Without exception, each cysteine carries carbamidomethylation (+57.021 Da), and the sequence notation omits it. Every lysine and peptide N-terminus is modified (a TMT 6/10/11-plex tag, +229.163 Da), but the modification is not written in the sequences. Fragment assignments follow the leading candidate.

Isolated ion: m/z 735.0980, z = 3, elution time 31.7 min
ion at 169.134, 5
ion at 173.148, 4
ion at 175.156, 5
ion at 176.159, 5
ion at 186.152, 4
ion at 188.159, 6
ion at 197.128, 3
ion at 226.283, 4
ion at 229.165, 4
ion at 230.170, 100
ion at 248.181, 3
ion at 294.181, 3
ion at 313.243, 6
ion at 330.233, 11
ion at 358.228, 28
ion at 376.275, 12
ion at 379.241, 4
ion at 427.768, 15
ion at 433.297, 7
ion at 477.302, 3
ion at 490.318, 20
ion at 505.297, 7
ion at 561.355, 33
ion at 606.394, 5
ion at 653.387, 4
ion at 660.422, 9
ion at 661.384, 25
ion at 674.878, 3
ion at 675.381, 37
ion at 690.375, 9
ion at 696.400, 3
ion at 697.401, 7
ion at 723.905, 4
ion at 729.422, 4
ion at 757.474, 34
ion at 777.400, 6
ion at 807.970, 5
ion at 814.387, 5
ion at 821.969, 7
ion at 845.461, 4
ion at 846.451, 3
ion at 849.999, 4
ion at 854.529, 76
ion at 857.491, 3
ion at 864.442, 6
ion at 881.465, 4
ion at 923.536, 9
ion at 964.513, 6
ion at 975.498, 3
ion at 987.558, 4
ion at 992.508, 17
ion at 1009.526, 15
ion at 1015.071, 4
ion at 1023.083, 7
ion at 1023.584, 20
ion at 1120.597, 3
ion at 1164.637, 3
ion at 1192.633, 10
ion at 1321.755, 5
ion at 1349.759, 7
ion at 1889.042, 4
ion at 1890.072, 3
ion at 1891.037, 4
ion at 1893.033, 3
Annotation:
  169.134 int(PV-CO)
  197.128 int(PV)
  230.170 tag ion
  294.181 int(PPV)
  330.233 a(1)
  358.228 b(1)
  376.275 y(1)
  379.241 y(6) 2+
  427.768 y(7) 2+
  433.297 y(2)
  477.302 a(2)
  490.318 y(3)
  505.297 b(2)
  561.355 y(4)
  606.394 y(8) 2+
  660.422 y(5)
  675.381 b(8) 2+
  690.375 b(4)
  723.905 b(9) 2+
  729.422 p-NH3 3+
  757.474 y(6)
  777.400 b(5)
  821.969 b(11) 2+
  849.999 y(13) 2+
  854.529 y(7)
  857.491 b(12) 2+
  864.442 b(6)
  923.536 y(14) 2+
  992.508 b(7)
  1321.755 a(8)
  1349.759 b(8)
Peptide call: QFGQSSQKPPVAGGK
How sure: very high, 99%
Runners-up: none close
Modified residues: only the fixed ones; Chemical formula: C90[13C]12H166N23[15N]3O27; Monoisotopic mass: 2202.2729 Da; Intensity explained: 72%; Cleavages seen: 13 of 14; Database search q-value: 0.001; Observed mass: 2202.272 Da; Termini: one end was not made by the enzyme

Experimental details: The sample material stems from Homo sapiens. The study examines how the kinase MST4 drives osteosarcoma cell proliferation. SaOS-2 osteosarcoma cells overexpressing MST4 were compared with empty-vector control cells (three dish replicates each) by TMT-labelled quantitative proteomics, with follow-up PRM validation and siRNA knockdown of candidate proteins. Conditions of this sample: strain: SaOS-2; material: osteosarcoma cells; tmt mix: MST4 overexpression and empty vector control, three replicates each. Digestion of the proteins employed trypsin. Instrument: Orbitrap Fusion, HCD.